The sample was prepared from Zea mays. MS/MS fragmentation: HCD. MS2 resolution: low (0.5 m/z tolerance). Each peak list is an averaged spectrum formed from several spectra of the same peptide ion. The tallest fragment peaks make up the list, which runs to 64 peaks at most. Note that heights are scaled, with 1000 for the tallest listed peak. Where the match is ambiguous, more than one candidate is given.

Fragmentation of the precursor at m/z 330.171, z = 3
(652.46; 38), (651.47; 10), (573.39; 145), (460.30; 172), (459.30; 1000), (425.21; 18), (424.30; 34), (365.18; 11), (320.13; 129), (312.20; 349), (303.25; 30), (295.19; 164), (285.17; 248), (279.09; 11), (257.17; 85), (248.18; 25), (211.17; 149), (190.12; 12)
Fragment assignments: y2-NH3 at 295.19; y2 at 312.20; b3 at 320.13; y3 at 459.30; y3 isotope at 460.30; y5-NH3 at 652.46
Potential peptides:
- FGDPLFHR | 90%
Modifications: none
Formula: C47H65N13O11
Calculated monoisotopic mass: 987.4926 Da